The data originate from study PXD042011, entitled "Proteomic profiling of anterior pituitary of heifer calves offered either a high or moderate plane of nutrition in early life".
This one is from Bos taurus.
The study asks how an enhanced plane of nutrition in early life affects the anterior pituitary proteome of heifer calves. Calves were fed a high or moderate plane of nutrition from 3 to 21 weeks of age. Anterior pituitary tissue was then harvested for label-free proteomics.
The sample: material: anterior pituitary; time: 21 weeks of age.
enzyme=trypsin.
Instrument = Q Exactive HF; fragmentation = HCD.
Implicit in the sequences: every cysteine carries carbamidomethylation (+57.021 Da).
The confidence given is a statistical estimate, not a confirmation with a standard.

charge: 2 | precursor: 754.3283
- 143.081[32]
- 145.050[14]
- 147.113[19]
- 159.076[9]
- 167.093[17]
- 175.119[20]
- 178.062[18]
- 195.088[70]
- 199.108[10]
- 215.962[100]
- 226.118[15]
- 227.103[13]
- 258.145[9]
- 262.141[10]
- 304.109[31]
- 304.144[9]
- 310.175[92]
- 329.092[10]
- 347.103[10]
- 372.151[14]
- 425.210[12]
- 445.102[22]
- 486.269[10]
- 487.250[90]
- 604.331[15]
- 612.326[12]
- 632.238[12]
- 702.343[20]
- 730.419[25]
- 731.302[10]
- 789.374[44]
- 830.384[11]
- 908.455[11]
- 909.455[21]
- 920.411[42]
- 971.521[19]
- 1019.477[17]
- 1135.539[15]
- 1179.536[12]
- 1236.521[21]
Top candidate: AAEGCVMSSQPQDK
Probability: 0.99
PTMs: only the fixed ones; Elemental formula: C59H98N18O24S2; Theoretical neutral mass: 1506.6443 Da; Precursor mass error: -1.5 ppm; Explained intensity: 33%; Protein match: Transforming growth factor beta receptor type 3 (TGFBR3, A0A3Q1M0W4); Position in protein: 230-243; Observed mass: 1506.642 Da
Ion assignments: 143.081 is b2 | 147.113 is y1 | 262.141 is y2 | 329.092 is int. EGC-H2O | 347.103 is int. EGC | 487.250 is y4 | 702.343 is y6 | 789.374 is y7 | 920.411 is y8 | 1019.477 is y9 | 1236.521 is y11